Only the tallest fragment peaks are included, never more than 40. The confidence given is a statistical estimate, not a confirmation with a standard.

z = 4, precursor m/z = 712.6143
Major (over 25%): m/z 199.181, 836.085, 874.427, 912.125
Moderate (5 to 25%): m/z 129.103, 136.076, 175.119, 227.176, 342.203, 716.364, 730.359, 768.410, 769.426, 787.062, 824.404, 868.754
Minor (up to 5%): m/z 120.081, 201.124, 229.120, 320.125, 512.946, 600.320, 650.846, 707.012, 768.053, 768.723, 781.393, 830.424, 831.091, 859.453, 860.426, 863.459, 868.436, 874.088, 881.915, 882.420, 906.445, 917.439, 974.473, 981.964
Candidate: ILDFGLARQADSEMTGYVVTRWYR, 0.99
Mods: none; Molecular formula: C128H195N35O37S; Error: +3.8 ppm; Observed mass: 2846.428 Da; Order taken from the database: A7-Q9, S12-E13, G16-Y23
Peaks accounted for: 120.081: Imm-F, 136.076: Imm-Y, 175.119: y1, 199.181: a2, 201.124: internal-VT, 227.176: b2, 229.120: internal-LD, 320.125: internal-DFG, 342.203: b3, 600.320: y9²⁺, 650.846: y10²⁺, 716.364: y11²⁺, 730.359: y18³⁺, 768.053: y19³⁺, 787.062: y20³⁺, 824.404: y13²⁺, 836.085: y21³⁺, 863.459: y6-NH3, 874.427: y22³⁺, 881.915: y14²⁺, 882.420: y14²⁺+i, 912.125: y23³⁺, 917.439: y15²⁺

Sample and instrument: Sample species: Homo sapiens. Digestion protease: trypsin. Fragmentation mode: HCD.